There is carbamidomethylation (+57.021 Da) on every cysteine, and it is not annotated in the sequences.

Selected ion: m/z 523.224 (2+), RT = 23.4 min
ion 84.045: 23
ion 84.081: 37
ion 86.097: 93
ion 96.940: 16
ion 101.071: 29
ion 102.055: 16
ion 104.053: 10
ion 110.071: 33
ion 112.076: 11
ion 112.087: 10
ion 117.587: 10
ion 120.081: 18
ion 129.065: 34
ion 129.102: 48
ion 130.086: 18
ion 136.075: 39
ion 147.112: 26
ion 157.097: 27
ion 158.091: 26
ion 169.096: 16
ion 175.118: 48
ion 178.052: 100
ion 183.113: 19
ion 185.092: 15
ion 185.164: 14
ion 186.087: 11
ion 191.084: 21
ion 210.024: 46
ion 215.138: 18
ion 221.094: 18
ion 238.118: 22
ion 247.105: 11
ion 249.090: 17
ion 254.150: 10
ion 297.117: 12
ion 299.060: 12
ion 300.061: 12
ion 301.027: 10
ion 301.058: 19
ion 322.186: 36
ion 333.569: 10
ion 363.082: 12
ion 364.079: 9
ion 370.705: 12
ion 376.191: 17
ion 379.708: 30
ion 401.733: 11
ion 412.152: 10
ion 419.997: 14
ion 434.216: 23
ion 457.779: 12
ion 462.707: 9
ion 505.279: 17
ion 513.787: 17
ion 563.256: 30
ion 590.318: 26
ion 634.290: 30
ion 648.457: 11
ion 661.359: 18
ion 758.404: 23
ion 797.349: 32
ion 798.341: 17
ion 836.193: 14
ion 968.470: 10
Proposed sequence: M[Oxidation]TYAEAMGR
Chance of being right: 99%
Could also be: none
Molecular formula: C42H68N12O15S2
Calculated monoisotopic mass: 1044.4369 Da
Cleavages seen: 5 of 8
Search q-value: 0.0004
Species: Nitrospira moscoviensis
Order not shown by the fragments: M1-T2, A6-G8
Peak annotations: Imm-E-H2O 84.05 | Imm-E 102.06 | Imm-M 104.05 | Imm-R-NH3 112.09 | Imm-Y 136.08 | y1-NH3 158.09 | y1 175.12 | b2-CH4SO 185.09 | a2 221.09 | b2 249.09 | b3 412.15 | y4 434.22 | y5 563.26 | y6 634.29 | y7 797.35

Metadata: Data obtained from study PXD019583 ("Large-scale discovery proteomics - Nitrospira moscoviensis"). Origin (species): Nitrospira moscoviensis. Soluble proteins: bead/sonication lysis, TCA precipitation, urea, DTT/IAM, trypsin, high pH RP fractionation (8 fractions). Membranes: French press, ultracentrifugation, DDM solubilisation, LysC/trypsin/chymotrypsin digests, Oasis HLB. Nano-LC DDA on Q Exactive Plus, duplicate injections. Conditions of this sample: run type: fraction series; strain: M-1; genome: NZ_CP011801.1; material: cells; medium: NOB mineral salts medium with nitrite; setting: membrane bioreactor, steady state; extract: soluble protein fraction, high pH reversed-phase fractionated; fraction: high pH fraction 3. Enzyme: trypsin.